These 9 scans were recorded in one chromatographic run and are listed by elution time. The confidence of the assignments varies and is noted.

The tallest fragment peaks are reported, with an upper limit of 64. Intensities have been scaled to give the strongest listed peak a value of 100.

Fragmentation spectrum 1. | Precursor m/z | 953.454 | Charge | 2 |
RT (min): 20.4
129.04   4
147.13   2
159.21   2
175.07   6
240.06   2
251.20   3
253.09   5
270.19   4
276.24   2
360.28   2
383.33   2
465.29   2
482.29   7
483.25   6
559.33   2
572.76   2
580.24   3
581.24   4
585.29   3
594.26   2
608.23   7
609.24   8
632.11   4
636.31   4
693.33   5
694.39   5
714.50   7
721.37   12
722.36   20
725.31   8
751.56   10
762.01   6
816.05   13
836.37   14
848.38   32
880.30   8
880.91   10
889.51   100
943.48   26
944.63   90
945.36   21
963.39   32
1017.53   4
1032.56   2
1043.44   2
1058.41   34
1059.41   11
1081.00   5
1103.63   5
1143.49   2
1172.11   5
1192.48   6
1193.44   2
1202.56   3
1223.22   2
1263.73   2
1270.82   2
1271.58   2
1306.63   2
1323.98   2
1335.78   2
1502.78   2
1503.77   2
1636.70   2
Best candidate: LRIAMENDDGRTEEEK
Confidence: 99%
Source protein: Ataxin-2-like protein (Atxn2l, Q7TQH0); Protein's organism: Mus musculus
Annotated peaks: y1+ at 147.13, y2+ at 276.24, y7+ at 848.38, y8+ at 963.39, y8++ at 482.29, y10+ at 1192.48, y14+ at 1636.70, b2+ at 270.19, b3+ at 383.33, b5+ at 585.29, b6+ at 714.50, b8+ at 943.48, b9+ at 1058.41, b11+ at 1271.58, b11++ at 636.31, b13++ at 751.56, b14++ at 816.05, y1-H2O+ at 129.04, y8-H2O+ at 945.36, b2-NH3+ at 253.09, precursor-H2O++ at 944.63, b9+ M+1 at 1059.41, y10+ M+1 at 1193.44

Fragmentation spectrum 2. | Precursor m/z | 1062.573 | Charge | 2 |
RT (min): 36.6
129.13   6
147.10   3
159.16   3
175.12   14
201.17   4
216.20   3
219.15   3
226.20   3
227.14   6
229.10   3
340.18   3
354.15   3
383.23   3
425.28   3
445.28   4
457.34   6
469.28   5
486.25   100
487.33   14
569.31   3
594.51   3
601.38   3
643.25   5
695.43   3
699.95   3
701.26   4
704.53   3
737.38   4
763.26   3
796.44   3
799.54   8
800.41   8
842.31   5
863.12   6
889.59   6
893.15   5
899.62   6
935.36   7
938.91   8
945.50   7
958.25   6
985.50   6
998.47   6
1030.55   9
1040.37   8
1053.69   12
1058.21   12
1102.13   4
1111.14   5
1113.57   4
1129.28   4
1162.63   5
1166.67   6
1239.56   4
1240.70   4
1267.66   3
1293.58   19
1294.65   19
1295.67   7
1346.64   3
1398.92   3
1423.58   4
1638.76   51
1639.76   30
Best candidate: LSAETQATRGPVLQADPTLR
Confidence: 90%
Annotated peaks: y1+ at 175.12, y4+ at 486.25, y5+ at 601.38, y7+ at 800.41, y11+ at 1166.67, b2+ at 201.17, b7+ at 701.26, b16+ at 1638.76, y4-NH3+ at 469.28, b4-H2O+ at 383.23, b10-NH3+ at 998.47, precursor-H2O++ at 1053.69, y4+ M+1 at 487.33, b16+ M+1 at 1639.76

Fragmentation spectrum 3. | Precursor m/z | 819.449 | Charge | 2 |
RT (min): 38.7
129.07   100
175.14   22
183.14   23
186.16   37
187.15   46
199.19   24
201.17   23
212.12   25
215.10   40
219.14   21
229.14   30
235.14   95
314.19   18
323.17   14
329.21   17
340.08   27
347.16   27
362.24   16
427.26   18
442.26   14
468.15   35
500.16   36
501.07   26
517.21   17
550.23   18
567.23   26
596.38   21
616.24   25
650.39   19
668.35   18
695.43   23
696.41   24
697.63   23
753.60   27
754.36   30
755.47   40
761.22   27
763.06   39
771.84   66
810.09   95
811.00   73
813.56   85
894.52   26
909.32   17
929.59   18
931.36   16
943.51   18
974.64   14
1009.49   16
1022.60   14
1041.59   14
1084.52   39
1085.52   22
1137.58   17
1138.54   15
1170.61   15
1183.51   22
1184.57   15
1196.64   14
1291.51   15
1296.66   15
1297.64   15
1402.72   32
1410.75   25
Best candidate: unassigned

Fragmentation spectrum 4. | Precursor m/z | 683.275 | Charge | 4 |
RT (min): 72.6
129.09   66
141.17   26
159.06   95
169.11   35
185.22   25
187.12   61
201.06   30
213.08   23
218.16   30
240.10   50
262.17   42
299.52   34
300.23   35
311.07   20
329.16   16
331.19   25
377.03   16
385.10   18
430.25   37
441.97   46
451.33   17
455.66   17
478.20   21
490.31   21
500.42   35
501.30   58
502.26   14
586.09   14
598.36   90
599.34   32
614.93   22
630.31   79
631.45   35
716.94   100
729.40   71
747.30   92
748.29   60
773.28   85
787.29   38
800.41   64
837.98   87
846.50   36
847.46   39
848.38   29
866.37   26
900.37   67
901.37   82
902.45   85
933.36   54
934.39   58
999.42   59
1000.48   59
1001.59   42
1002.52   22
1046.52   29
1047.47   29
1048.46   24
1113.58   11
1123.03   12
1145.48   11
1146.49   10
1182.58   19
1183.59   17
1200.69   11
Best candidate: unidentified

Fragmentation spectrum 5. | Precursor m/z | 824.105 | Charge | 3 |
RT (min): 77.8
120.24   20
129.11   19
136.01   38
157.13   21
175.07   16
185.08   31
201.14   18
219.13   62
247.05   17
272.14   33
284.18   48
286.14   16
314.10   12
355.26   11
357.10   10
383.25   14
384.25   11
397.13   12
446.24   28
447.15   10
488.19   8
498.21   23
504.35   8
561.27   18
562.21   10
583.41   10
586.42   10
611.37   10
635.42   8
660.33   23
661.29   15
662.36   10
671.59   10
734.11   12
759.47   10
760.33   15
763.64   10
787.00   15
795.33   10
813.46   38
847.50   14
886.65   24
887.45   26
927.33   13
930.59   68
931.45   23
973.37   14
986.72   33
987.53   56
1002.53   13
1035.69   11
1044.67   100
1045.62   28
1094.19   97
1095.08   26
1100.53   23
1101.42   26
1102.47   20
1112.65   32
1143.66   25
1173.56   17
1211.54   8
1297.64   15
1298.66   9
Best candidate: SPVVDISFPEIEKFDRLPEPR
Confidence: 99%
Annotated peaks: y1+ at 175.07, y2+ at 272.14, y3++ at 201.14, y5+ at 611.37, y13++ at 813.46, y14++ at 887.45, y17++ at 1044.67, y18++ at 1094.19, y19++ at 1143.66, b2+ at 185.08, b3+ at 284.18, b4+ at 383.25, b19++ at 1100.53, a2+ or y1-H2O+ at 157.13, y4+ or b5+ at 498.21, y20+++ or b14++ at 795.33, y15++ or b16++ at 930.59, y16++ or b17++ at 986.72, b18++ or y17-H2O++ at 1035.69

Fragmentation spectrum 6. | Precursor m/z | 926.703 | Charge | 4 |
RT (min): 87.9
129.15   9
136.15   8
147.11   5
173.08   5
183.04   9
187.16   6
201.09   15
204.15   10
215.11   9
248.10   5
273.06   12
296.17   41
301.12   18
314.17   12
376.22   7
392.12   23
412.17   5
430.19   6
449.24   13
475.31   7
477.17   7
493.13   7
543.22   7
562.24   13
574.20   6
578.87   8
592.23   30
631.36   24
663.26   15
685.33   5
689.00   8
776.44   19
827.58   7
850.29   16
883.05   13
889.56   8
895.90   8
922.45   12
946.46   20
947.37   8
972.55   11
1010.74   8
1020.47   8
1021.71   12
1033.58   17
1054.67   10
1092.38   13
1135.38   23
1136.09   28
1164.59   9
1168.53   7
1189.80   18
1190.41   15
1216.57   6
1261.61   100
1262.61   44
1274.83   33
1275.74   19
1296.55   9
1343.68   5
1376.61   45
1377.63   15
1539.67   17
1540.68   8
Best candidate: no peptide assigned

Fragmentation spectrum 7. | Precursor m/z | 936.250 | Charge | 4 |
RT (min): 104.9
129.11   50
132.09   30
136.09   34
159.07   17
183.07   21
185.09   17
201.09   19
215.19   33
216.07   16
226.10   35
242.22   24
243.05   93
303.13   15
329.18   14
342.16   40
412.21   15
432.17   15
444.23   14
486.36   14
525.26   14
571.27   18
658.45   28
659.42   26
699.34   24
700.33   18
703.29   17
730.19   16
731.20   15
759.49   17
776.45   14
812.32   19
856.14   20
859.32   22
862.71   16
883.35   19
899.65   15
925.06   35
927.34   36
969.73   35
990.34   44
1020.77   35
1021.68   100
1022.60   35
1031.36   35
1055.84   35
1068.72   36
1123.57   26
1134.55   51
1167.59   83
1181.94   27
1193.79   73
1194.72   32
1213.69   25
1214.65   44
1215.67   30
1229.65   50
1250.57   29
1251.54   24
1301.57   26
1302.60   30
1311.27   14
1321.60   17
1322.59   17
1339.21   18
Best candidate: NQVEQAGFAVLKAPDIPSILVETAFISNVEEERK
Confidence: 90%
Annotated peaks: y2+ at 303.13, y3+ at 432.17, y10+ at 1250.57, y11+ at 1321.60, y13++ at 776.45, y18++ at 1031.36, y21++ at 1193.79, y22++ at 1229.65, y23+++ at 862.71, y31+++ at 1134.55, y32+++ at 1167.59, b2+ at 243.05, b3+ at 342.16, y1-H2O+ at 129.11, b25-H2O++ at 1311.27, a2+ at 215.19, a5+ at 571.27, a7+ at 699.34, b9-H2O+ or y25-H2O+++ at 927.34, y8+ or b19++ at 990.34, y10+ M+1 at 1251.54, y11+ M+1 at 1322.59

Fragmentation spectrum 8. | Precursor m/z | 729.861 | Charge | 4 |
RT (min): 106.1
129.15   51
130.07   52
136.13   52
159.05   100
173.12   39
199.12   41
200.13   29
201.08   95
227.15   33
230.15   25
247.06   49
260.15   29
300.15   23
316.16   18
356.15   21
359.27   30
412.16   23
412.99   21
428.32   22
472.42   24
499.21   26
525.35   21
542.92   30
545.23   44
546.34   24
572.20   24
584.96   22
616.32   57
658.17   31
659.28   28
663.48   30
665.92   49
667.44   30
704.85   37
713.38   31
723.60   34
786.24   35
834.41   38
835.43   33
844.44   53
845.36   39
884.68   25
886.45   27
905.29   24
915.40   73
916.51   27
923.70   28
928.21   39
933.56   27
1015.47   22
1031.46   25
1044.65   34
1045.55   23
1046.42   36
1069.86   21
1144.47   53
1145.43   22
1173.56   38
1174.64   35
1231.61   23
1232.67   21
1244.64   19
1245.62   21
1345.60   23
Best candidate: MDPTRGQSAAEWLQTAEEADIAWVLK
Confidence: 99%
Annotated peaks: y2+ at 260.15, y3+ at 359.27, y4+ at 545.23, y5+ at 616.32, y7+ at 844.44, y8+ at 915.40, y9+ at 1044.65, y10+ at 1173.56, y11+ at 1244.64, y12+ at 1345.60, b2+ at 247.06, b6+ at 658.17, b10+ at 1015.47, b11+ at 1144.47, b12++ at 665.92, a3+ at 316.16, b7+ or b14++ at 786.24, immonium W at 159.05, y8+ M+1 at 916.51, y9+ M+1 at 1045.55, b11+ M+1 at 1145.43, y10+ M+1 at 1174.64

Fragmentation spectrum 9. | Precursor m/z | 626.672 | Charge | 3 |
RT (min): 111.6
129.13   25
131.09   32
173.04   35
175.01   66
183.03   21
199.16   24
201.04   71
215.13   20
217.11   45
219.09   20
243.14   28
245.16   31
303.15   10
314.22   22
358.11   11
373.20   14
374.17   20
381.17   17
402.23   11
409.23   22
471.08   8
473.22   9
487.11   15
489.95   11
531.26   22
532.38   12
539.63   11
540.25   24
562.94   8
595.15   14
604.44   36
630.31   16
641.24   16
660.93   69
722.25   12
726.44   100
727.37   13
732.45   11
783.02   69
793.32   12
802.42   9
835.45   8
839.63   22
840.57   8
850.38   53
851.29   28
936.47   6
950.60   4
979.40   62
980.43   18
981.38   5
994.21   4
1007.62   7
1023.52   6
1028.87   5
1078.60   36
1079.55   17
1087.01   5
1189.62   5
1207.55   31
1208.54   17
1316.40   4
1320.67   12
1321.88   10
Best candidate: EAIIMLEVEGYVEVRK
Confidence: 99%
Annotated peaks: y2+ at 303.15, y3+ at 402.23, y4+ at 531.26, y5+ at 630.31, y6+ at 793.32, y7+ at 850.38, y8+ at 979.40, y9+ at 1078.60, y9++ at 539.63, y10+ at 1207.55, y10++ at 604.44, y11+ at 1320.67, y11++ at 660.93, y12++ at 726.44, y13++ at 783.02, y14++ at 839.63, b2+ at 201.04, b3+ at 314.22, y1-H2O+ at 129.13, y10-H2O+ at 1189.62, b2-H2O+ at 183.03, b4-H2O+ at 409.23, a2+ at 173.04, y7+ M+1 at 851.29, y8+ M+1 at 980.43, y9+ M+1 at 1079.55, y10+ M+1 at 1208.54

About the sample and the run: The sample was digested using trypsin. The fragmentation method was HCD, and the measurements were made on Orbitrap Fusion. Fragment tolerance: 0.5 m/z.